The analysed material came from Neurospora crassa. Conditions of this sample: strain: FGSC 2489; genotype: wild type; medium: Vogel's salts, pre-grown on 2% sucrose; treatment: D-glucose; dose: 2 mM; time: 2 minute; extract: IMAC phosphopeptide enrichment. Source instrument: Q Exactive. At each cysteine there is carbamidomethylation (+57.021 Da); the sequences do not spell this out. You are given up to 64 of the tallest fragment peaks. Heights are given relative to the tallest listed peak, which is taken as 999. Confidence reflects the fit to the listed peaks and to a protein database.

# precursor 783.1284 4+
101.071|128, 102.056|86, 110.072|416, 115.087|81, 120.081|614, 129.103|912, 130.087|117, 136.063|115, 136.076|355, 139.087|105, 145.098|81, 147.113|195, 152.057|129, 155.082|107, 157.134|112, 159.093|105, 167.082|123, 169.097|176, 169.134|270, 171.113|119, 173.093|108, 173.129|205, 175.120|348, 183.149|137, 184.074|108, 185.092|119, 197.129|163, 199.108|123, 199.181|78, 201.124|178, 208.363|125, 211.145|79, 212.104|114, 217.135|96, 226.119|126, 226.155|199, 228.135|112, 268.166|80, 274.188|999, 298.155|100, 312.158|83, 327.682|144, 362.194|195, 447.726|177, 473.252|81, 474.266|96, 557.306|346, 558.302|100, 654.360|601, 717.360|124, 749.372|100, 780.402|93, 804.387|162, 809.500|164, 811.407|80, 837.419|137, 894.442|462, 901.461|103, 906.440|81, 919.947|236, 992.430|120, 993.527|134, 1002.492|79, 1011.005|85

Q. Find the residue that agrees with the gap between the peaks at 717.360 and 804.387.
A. Difference 87.027, in line with serine (S) (residue mass 87.032).

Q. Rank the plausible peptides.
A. {"KWSDSLSPTIMNHLGGNVTVGGGS[+79.9663]PPADVR": 0.99}

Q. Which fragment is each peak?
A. imm. H = 110.072, imm. W = 159.093, internal SP-H2O = 167.082, internal PA = 169.097, internal LG = 171.113, internal SL-CO = 173.129, y1 = 175.120, internal SP = 185.092, internal PT = 199.108, internal SL = 201.124, internal LGG = 228.135, y2 = 274.188, b2-NH3 = 298.155, y6(2+) = 327.682, y7-H3PO4(2+) = 362.194, y10-H3PO4(2+) = 447.726, y5 = 557.306, b10(2+) = 558.302, y6 = 654.360, b6 = 717.360, b13(2+) = 749.372, y8-H3PO4 = 780.402, b7 = 804.387, y9-H3PO4 = 837.419, y10-H3PO4 = 894.442, b8 = 901.461, b17(2+) = 919.947, y10 = 992.430, y11-H3PO4 = 993.527, b9 = 1002.492, b19-H2O(2+) = 1011.005

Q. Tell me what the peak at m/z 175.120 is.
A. The peak at m/z 175.120 is y1: the last residue (R), charge 1+.